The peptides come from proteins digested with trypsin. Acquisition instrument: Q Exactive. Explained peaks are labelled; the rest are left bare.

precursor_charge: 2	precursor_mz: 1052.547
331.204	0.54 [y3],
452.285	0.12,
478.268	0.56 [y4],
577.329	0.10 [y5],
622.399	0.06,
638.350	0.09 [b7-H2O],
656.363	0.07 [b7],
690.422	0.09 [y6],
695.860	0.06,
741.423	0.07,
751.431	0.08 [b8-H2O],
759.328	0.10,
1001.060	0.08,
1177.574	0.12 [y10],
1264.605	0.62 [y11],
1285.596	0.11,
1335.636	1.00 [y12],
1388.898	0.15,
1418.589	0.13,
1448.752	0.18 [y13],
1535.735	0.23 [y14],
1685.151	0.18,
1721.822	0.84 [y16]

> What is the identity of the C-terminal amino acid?
Residue: lysine (K).

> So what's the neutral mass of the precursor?
Evaluating 2 × (m/z − 1.00728) gives 2103.079 Da.

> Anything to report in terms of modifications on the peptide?
Negative.

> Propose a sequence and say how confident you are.
- AVVLGESLASEENDLVFPSK [99%]

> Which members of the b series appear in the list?
b7.

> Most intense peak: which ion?
The peak at m/z 1335.636 comes from y12, that is, the last 12 residues (ASEENDLVFPSK), charge 1+.

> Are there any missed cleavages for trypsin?
No, none.